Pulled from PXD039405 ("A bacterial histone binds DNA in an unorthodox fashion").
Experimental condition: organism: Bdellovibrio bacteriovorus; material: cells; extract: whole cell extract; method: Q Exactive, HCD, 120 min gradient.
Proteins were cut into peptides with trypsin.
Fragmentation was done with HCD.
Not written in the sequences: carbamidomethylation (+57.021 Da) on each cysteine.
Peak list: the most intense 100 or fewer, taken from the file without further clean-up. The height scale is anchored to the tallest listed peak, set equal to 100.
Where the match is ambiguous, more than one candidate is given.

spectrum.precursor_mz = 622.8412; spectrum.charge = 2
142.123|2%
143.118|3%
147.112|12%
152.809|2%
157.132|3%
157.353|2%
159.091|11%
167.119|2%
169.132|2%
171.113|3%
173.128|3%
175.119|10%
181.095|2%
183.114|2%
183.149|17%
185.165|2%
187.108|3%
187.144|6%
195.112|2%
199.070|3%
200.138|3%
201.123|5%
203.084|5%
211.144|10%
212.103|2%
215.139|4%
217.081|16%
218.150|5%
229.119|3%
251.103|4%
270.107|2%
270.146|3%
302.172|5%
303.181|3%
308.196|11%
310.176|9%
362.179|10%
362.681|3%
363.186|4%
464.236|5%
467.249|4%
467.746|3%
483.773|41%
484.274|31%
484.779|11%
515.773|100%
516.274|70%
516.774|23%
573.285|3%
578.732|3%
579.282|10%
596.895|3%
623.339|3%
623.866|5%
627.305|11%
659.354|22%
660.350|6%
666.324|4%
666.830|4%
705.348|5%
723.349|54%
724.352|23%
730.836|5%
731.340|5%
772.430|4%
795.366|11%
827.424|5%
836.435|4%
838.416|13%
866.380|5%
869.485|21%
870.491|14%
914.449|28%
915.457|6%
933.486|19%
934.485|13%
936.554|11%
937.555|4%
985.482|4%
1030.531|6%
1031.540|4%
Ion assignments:
| m/z | ion |
|---|---|
| 147.112 | y1 |
| 218.150 | y2 |
| 723.349 | y6 |
| 362.179 | y6^2 |
| 836.435 | y7 |
| 933.486 | y8 |
| 467.249 | y8^2 |
| 1030.531 | y9 |
| 515.773 | y9^2 |
| 215.139 | b2 |
| 200.138 | y2-H2O |
| 201.123 | y2-NH3 |
| 659.354 | y6-CH4SO |
| 772.430 | y7-CH4SO |
| 869.485 | y8-CH4SO |
| 483.773 | y9-CH4SO^2 |
| 187.144 | a2 |
| 308.196 | PPL internal |
| 362.681 | y6^2 13C |
| 467.746 | y8^2 13C |
| 484.274 | y9-CH4SO^2 13C |
| 484.779 | y9-CH4SO^2 13C2 |
| 516.274 | y9^2 13C |
| 516.774 | y9^2 13C2 |
| 724.352 | y6 13C |
| 870.491 | y8-CH4SO 13C |
| 934.485 | y8 13C |
| 1031.540 | y9 13C |
Proposed sequence: LTPPLPNFM[Oxidation]AK (confident)
Precursor error: +3.5 ppm | Explained intensity: 64% | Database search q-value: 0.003